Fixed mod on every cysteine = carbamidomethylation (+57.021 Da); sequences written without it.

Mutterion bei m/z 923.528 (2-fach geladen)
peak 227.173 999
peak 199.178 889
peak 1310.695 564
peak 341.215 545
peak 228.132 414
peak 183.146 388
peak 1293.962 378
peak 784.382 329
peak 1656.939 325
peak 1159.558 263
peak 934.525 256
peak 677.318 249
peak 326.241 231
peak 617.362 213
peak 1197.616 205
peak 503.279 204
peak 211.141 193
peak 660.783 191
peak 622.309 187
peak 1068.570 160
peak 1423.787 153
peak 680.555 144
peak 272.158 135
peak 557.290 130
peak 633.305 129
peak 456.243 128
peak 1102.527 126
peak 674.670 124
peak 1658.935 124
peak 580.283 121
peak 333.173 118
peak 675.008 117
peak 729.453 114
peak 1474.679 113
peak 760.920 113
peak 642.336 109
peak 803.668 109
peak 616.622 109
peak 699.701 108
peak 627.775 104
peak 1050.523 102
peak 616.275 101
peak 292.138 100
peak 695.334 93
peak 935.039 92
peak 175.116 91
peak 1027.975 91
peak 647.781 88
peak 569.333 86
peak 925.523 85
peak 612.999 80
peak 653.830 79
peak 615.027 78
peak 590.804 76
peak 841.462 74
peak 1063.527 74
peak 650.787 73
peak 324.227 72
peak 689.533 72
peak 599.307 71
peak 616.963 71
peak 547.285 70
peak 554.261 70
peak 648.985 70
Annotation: b2 (227.173) | a2 (199.178) | y12 (1310.695) | internal-GLG (228.132) | b3 (326.241) | y11 (1197.616) | y5 (503.279) | y10 (1068.570) | y13 (1423.787) | y3 (333.173) | y7 (729.453) | y14^2+ (760.920) | y11-NH3^2+ (590.804) | internal-PIL (324.227) | y11^2+ (599.307)
Proposed sequence: IIVPILESDHILGLGEK - 0.90
Modifications: none | Calculated mass: 1845.0612 Da | Intensity explained: 38% | Observed mass: 1845.041 Da | Order taken from the database: S8-H10, G13-L14, G15-K17

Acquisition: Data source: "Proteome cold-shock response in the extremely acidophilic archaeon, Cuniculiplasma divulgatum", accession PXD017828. Species: Cuniculiplasma divulgatum. Sample details: strain: S5 (JCM 30642T); material: cells; medium: modified DSMZ medium 88. The protease used was trypsin.